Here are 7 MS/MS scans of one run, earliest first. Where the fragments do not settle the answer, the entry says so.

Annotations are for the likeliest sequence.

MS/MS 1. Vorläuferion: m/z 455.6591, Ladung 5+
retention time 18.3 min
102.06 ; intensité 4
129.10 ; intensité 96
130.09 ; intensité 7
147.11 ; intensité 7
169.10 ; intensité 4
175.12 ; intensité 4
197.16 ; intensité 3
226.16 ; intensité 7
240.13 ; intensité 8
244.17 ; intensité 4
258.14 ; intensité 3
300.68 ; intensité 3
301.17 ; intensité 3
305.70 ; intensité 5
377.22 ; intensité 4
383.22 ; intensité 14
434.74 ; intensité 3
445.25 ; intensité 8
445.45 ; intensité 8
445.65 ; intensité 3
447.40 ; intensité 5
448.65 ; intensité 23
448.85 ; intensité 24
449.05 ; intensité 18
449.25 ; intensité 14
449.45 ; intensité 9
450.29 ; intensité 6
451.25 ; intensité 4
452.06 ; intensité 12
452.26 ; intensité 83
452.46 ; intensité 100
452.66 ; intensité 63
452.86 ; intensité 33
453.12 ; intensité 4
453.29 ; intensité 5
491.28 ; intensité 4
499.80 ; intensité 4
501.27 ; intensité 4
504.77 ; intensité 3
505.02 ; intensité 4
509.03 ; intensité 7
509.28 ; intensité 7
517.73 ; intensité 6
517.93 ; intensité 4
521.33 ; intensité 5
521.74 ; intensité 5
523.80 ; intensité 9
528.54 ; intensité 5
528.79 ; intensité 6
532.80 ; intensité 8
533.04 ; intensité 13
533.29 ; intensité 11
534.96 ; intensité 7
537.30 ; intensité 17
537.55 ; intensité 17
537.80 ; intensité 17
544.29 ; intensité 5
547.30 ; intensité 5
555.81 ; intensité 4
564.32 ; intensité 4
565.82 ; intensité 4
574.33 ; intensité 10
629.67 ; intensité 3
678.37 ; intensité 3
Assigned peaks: y1 +K = 147.11, y9^2+ = 523.80, y10^2+ +T = 574.33, y10^3+ = 383.22, y17^3+ = 678.37, b8^2+ = 499.80, b9^2+ +E = 564.32, y1-H2O = 129.10, y1-NH3 = 130.09, y2-NH3 = 258.14, y5-H2O^2+ = 300.68, y5-NH3^2+ = 301.17, y10-NH3^2+ = 565.82, b5-NH3^2+ = 305.70, b7-NH3^2+ = 434.74, b8-NH3^2+ = 491.28, b9-NH3^2+ = 555.81, prec-H2O^5+ = 452.06, prec-NH3^5+ = 452.26, imm(E) = 102.06, prec-NH3^5+ iso1 = 452.46, prec-NH3^5+ iso2 = 452.66, prec-NH3^5+ iso3 = 452.86
Proposed sequence: KLKEKEELETGKKDQSKQK
Estimated probability: 90%
Other possibilities: -

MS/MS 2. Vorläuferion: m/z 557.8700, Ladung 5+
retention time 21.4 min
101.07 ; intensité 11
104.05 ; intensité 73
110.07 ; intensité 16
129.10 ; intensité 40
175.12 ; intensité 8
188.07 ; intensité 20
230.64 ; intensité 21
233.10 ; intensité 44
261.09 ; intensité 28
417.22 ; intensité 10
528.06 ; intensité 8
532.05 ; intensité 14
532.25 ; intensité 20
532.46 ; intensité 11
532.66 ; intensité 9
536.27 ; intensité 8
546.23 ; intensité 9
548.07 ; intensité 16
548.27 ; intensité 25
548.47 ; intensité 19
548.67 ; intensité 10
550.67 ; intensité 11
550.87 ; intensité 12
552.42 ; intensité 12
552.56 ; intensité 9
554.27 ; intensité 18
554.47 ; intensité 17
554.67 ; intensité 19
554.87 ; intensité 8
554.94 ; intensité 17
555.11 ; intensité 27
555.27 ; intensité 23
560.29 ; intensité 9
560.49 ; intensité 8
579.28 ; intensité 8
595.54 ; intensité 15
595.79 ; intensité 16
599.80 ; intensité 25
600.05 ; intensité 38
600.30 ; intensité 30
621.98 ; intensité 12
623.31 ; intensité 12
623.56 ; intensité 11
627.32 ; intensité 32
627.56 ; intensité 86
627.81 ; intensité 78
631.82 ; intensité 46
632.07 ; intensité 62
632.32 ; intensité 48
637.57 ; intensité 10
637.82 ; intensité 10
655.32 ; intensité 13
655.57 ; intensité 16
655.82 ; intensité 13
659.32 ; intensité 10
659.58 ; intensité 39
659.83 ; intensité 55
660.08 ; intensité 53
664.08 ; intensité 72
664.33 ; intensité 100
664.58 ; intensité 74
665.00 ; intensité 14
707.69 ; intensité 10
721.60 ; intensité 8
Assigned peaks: y9^3+ = 417.22, y12^3+ +ELD = 536.27, y13^3+ +E = 579.28, y14^3+ +K = 621.98, y15^3+ +E = 665.00, y16^3+ +K = 707.69, b2 +ME = 261.09, y1-H2O = 129.10, a2 = 233.10, prec-H2O^5+ = 554.27, prec-NH3^5+ = 554.47, imm(Q) = 101.07, imm(M) = 104.05, prec-NH3^5+ iso1 = 554.67, prec-NH3^5+ iso2 = 554.87
Proposed sequence: MEQFQ[+0.9840]KEKEELDRGC[+57.0215]REC[+57.0215]KRK
Estimated probability: 45%
Other possibilities: MEQ[+0.9840]FQKEKEELDRGC[+57.0215]REC[+57.0215]KRK (confidence 40%); MEQFQKEKEELDRGC[+57.0215]REC[+57.0215]KRK isolated at M+1 (confidence 5%)

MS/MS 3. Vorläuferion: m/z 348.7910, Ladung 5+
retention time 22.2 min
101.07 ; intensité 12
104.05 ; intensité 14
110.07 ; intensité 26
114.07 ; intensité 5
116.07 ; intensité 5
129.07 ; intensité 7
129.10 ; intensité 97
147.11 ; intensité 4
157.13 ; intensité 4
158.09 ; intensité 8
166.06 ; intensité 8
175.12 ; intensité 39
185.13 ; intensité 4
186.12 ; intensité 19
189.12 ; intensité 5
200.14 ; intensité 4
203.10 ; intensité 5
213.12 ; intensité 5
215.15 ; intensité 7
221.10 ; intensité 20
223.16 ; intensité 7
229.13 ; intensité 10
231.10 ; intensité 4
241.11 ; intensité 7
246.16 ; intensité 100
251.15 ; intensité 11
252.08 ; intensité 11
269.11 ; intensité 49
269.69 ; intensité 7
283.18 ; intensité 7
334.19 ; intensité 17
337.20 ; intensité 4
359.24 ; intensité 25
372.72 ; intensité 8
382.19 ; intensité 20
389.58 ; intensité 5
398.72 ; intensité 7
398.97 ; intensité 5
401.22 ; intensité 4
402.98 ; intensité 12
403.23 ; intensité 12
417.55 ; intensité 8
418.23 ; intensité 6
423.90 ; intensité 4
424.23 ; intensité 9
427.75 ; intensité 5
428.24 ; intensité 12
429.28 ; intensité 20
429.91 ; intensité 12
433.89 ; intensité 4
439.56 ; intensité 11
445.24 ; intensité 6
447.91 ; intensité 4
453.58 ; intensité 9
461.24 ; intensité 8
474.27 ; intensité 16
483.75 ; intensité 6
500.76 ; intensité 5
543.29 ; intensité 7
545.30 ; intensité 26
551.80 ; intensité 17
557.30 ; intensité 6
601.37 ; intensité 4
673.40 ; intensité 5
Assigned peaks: y1 +R = 175.12, y2 +A = 246.16, y3 +L = 359.24, y4 +D = 474.27, y5 +A = 545.30, y6 +K = 673.40, y6^2+ = 337.20, y7^2+ +A = 372.72, y10^2+ +TEQ = 551.80, y12^3+ +GK = 429.91, y13^3+ +A = 453.58, b2 +MH = 269.11, b3 +L = 382.19, b13^3+ = 461.24, y1-NH3 = 158.09, y2-NH3 = 229.13, y8-H2O^2+ = 427.75, y8-NH3^2+ = 428.24, y10-NH3^2+ = 543.29, a2 = 241.11, int AG = 129.07, int LA-CO = 157.13, int LA = 185.13, int GK = 186.12, int AK = 200.14, int TE-CO = 203.10, int HL-CO = 223.16, int TE = 231.10, int HL = 251.15, imm(Q) = 101.07, imm(M) = 104.05, imm(H) = 110.07
Proposed sequence: MHLAGKTEQAKADLAR
Estimated probability: 99%
Other possibilities: -

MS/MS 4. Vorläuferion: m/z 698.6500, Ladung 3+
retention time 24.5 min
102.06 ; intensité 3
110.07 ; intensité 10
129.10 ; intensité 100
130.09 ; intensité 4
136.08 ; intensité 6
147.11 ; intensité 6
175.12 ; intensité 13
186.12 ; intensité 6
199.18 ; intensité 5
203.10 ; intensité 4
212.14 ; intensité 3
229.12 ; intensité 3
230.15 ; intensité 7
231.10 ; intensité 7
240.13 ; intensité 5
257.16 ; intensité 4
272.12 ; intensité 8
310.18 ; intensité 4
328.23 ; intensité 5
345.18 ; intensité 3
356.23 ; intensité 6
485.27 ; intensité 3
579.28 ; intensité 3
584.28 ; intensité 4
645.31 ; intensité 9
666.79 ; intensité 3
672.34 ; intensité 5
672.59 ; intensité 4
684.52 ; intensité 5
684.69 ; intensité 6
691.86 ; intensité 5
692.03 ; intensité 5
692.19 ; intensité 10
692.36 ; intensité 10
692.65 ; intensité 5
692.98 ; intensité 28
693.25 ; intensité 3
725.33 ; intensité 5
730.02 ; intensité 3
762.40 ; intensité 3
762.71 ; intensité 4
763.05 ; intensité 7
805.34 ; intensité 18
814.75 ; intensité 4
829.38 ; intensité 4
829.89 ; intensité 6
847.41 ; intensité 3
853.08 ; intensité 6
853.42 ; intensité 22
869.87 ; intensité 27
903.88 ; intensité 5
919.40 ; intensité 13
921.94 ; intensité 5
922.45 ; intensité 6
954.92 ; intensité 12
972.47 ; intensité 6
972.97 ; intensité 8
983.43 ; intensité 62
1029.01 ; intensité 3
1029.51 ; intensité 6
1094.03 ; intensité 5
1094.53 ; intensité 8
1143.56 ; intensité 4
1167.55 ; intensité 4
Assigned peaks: y1 +R = 175.12, y7 = 762.40, y12^2+ = 725.33, y14^2+ +EC[+57.0215] = 869.87, y15^2+ +V = 919.40, y16^2+ +A = 954.92, y17^2+ +G = 983.43, b2 +KG = 186.12, b3 +A = 257.16, b4 +V = 356.23, b5 +E = 485.27, b11^2+ = 666.79, b16^2+ = 903.88, b3-NH3 = 240.13, a4 = 328.23, prec-H2O^3+ = 692.65, prec-NH3^3+ = 692.98, imm(E) = 102.06
Proposed sequence: KGAVEC[+57.0215]C[+57.0215]PNC[+57.0215]RGTGMQIR
Estimated probability: 90%
Other possibilities: -

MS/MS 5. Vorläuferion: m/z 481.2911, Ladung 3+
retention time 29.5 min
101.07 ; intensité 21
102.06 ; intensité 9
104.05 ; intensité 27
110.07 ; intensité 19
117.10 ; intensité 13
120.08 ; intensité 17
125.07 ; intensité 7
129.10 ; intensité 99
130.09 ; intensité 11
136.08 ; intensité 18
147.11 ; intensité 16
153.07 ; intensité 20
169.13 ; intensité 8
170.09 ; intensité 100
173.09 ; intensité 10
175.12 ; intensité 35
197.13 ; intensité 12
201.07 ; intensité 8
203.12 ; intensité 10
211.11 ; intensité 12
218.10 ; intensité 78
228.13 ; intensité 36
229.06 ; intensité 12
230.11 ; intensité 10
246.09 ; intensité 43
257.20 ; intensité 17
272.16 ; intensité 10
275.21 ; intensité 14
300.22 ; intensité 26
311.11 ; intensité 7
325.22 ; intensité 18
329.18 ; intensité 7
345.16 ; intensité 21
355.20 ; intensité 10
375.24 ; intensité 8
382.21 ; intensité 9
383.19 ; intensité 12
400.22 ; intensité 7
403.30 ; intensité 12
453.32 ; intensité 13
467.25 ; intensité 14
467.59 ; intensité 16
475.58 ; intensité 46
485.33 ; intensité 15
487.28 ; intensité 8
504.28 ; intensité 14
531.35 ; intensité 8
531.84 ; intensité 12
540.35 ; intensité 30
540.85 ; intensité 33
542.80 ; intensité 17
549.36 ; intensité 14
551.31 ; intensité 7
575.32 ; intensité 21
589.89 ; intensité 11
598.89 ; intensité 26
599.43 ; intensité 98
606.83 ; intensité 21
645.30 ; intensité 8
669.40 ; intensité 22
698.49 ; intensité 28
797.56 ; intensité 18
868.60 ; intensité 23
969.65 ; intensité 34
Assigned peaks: y1 +K = 147.11, y2 +K = 275.21, y3 +K = 403.30, y5 +PV = 599.43, y5^2+ = 300.22, y6 +V = 698.49, y7 +V = 797.56, y8 +A = 868.60, y9 +T = 969.65, y9^2+ = 485.33, y10^2+ +Q = 549.36, y11^2+ +V = 598.89, b2 +NM = 246.09, b3 +V = 345.16, b6 +QTA = 645.30, y1-H2O = 129.10, y1-NH3 = 130.09, y2-H2O = 257.20, y10-H2O^2+ = 540.35, y10-NH3^2+ = 540.85, y11-H2O^2+ = 589.89, b2-NH3 = 229.06, a2 = 218.10, int VP-CO = 169.13, int TA = 173.09, int VP = 197.13, int VQ = 228.13, int QT = 230.11, int TAV = 272.16, int PVK = 325.22, int VQT = 329.18, int VQTA = 400.22, int PVKK = 453.32, imm(Q) = 101.07, imm(M) = 104.05
Proposed sequence: NMVQTAVVPVKKK
Estimated probability: 99%
Other possibilities: -

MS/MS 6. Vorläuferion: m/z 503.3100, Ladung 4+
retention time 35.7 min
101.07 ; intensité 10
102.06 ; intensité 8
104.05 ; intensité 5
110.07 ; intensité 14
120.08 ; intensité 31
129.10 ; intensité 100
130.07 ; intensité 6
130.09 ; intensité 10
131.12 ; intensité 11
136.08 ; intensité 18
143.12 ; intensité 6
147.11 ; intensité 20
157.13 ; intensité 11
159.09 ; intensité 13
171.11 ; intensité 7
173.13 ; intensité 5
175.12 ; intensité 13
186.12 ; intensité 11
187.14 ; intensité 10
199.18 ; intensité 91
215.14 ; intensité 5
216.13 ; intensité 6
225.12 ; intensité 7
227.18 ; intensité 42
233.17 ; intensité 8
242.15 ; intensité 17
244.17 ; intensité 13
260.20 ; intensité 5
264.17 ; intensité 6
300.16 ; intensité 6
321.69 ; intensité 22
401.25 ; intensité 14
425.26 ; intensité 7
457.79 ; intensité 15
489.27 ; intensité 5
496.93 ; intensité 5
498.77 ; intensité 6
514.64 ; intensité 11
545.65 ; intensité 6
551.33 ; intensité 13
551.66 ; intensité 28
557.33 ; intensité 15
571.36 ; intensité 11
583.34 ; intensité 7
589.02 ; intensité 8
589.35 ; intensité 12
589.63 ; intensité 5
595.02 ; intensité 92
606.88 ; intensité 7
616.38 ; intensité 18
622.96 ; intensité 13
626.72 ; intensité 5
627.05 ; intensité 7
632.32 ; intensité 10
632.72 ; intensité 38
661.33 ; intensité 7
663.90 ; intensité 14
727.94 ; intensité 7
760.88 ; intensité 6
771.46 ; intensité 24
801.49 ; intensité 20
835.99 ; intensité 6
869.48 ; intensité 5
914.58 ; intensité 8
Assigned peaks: y1 +K = 147.11, y2 +I = 260.20, y6 = 616.38, y8 +GK = 801.49, y8^2+ = 401.25, y9 +I = 914.58, y9^2+ = 457.79, y12^2+ +GAV = 571.36, y13^2+ +A = 606.88, y14^2+ +N = 663.90, y15^2+ +K = 727.94, y16^2+ +S = 771.46, y16^3+ = 514.64, y17^3+ +Q = 557.33, y18^3+ +L = 595.02, y19^3+ +L = 632.72, b2 +IL = 227.18, y1-H2O = 129.10, y1-NH3 = 130.09, a2 = 199.18, int AV-CO = 143.12, int AV = 171.11, int GK = 186.12, int SK = 216.13, int LQ = 242.15, imm(Q) = 101.07
Proposed sequence: ILLQSKNAGAVIGKGGKNIK isolated at M+1
Estimated probability: 75%
Other possibilities: ILLQ[+0.9840]SKNAGAVIGKGGKNIK (confidence 15%)
A deamidated peptide is hard to tell from a heavier isotope of the unmodified one.

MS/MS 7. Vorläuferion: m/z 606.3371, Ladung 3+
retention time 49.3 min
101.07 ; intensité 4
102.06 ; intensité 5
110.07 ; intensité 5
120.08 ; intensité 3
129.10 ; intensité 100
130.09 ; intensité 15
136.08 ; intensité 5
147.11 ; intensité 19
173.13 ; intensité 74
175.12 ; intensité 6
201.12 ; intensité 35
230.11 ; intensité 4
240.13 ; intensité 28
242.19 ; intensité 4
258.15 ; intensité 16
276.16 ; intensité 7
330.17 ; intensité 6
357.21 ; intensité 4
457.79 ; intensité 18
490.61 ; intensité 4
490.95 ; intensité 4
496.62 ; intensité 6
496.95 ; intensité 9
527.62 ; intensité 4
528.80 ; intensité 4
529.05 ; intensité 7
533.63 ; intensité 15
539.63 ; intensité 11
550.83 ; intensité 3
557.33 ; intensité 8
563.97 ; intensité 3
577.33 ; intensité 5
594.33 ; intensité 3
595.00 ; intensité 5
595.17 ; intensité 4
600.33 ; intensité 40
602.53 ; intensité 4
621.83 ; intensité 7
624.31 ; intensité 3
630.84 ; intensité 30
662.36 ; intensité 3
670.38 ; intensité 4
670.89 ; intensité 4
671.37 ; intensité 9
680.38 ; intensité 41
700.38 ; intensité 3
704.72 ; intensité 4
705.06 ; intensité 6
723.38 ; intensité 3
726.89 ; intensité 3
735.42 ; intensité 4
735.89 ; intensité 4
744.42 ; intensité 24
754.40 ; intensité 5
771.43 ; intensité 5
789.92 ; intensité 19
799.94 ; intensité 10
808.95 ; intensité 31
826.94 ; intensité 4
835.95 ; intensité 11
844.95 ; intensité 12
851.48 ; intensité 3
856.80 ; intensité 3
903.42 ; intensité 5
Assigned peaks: y1 +K = 147.11, y2 +E = 276.16, y8^2+ = 457.79, y10^2+ +AD = 550.83, y11^2+ +C[+57.0215] = 630.84, y12^2+ +V = 680.38, y13^2+ +K = 744.42, y13^3+ = 496.62, y14^2+ +E = 808.95, y14^3+ = 539.63, y15^3+ +L = 577.33, b2 +SL = 201.12, b3 +E = 330.17, b5 +KV = 557.33, b8 +C[+57.0215]AD = 903.42, b14^2+ = 771.43, b15^2+ +E = 835.95, y1-H2O = 129.10, y1-NH3 = 130.09, y2-H2O = 258.15, y11-H2O^2+ = 621.83, y13-H2O^2+ = 735.42, y14-H2O^2+ = 799.94, b15-H2O^2+ = 826.94, a2 = 173.13, prec-H2O^3+ = 600.33, int EKV = 357.21, imm(E) = 102.06, y13^3+ iso1 = 496.95
Proposed sequence: SLEKVC[+57.0215]ADLIRGAKEK
Estimated probability: 99%
Other possibilities: -

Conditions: The sample comes from Homo sapiens. Experimental condition: strain: K562; material: cytoplasmic fraction; extract: total protein; method: nanoLC-MS/MS Q Exactive Plus, data-dependent; fraction: unfractionated. Digested with trypsin. The peptide ions were fragmented by HCD.